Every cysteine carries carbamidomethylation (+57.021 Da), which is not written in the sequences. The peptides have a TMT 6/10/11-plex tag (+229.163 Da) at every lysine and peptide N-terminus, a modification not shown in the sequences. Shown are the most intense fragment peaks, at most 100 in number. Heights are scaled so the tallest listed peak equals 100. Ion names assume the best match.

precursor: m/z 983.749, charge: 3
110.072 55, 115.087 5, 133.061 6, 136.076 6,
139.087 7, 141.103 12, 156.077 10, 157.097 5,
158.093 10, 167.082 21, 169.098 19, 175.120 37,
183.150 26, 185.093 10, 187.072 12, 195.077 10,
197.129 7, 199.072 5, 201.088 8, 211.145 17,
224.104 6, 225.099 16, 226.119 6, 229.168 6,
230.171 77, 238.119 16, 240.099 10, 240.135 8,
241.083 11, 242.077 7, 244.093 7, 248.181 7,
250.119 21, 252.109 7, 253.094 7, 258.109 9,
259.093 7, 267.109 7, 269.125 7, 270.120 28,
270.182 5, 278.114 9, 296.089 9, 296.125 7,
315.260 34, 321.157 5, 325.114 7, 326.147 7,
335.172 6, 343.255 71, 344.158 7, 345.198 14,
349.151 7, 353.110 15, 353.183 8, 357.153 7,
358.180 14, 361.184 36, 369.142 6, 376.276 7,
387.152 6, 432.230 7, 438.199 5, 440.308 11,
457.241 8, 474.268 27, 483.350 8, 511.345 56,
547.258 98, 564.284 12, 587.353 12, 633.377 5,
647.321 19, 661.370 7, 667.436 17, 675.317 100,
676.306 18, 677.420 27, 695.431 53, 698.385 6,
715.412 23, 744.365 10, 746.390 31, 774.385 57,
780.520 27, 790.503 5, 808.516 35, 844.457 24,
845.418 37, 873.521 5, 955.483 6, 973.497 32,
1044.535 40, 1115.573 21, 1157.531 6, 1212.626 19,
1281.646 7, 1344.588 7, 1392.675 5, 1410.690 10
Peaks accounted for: 175.120: y1; 361.184: y3; 474.268: y4; 587.353: y5; 715.412: y6; 844.457: y7; 1044.535: y9; 1115.573: y10; 1212.626: y11; 345.198: b1; 432.230: b2; 547.258: b3; 675.317: b4; 774.385: b5; 845.418: b6; 158.093: y1-NH3; 344.158: y3-NH3; 457.241: y4-NH3; 698.385: y6-NH3; 1281.646: y12-H3PO4; 1410.690: y13-H3PO4; 1157.531: b9-H3PO4; 647.321: a4; 746.390: a5; 240.135: internal PAA; 369.142: internal EEQ-H2O; 387.152: internal EEQ; 230.171: intact tag
Peptide candidates: {"DSDQVAQS[+79.9663]DGEES[+79.9663]PAAEEQLLGER": "99%"}
Calculated mass: 2948.2165 Da; Protein: Protein transport protein Sec31A (Sec31a, Q3UPL0); Protein positions: 519-542

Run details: Source organism: Mus musculus. Sample details: strain: C57BL/6J; material: pancreatic islets.